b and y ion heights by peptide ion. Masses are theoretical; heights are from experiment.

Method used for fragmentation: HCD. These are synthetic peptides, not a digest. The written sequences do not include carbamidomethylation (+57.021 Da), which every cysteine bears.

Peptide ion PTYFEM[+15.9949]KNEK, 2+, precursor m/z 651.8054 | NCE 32
147.113	35	y1
199.108	100	b2
276.155	11	y2
362.171	32	b3
390.198	28	y3
471.223	22	y7++
509.239	11	b4
514.231	4	b8++
518.293	24	y4
552.755	47	y8++
578.753	8	b9++
603.279	63	y9++
638.282	12	b5
665.329	32	y5
794.371	42	y6
941.440	71	y7
1104.503	75	y8
1156.498	8	b9
1205.551	36	y9

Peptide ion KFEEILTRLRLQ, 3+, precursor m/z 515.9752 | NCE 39
147.076	4	y1
260.160	2	y2
276.171	2	b2
416.262	2	y3
450.293	2	y7++
506.835	12	y8++
529.346	4	y4
571.356	18	y9++
635.878	48	y10++
709.412	100	y11++

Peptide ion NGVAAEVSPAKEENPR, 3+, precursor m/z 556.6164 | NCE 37
172.072	75	b2
175.119	12	y1
271.140	50	b3
272.172	16	y2
342.177	6	b4
386.215	13	y3
386.701	8	y6++
422.220	8	y7++
470.746	71	y8++
514.262	45	y9++
515.257	24	y4
563.796	12	y10++
628.318	16	y11++
644.300	32	y5
663.836	26	y12++
699.355	32	y13++
748.889	3	y14++
772.395	25	y6
777.400	2	y15++
843.432	24	y7
940.485	100	y8
1027.517	64	y9
1126.585	17	y10
1255.628	5	y11

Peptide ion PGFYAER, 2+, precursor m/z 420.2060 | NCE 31
155.081	31	b2
175.119	20	y1
302.150	7	b3
304.162	3	y2
375.199	13	y3
465.213	2	b4
538.262	29	y4
685.330	28	y5
742.352	100	y6

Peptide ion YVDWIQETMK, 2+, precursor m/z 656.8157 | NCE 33
147.113	10	y1
263.139	37	b2
278.153	7	y2
378.166	35	b3
379.201	19	y3
508.244	21	y4
564.245	4	b4
636.302	37	y5
677.329	1	b5
749.386	44	y6
935.466	29	y7
1050.492	100	y8
1149.561	11	y9

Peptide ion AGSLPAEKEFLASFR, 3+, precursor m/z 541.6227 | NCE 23
129.066	2	b2
216.098	7	b3
329.182	5	b4
409.219	4	y3
426.235	2	b5
480.257	11	y4
515.764	2	b10++
563.798	2	y9++
593.341	5	y5
599.317	3	y10++
647.843	100	y11++
704.385	5	y12++
740.409	2	y6
747.901	8	y13++
776.412	7	y14++
869.452	2	y7
883.452	1	b9
1030.520	2	b10

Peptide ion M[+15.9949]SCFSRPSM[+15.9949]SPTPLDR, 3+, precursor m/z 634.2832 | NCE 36
175.119	98	y1
235.075	35	b2
250.645	10	y4++
349.695	7	y6++
395.105	19	b3
485.199	5	b8++
500.283	100	y4
601.330	26	y5
636.822	10	y11++
680.338	76	y12++
698.383	78	y6
753.872	90	y13++
785.415	37	y7
833.887	51	y14++
877.403	43	y15++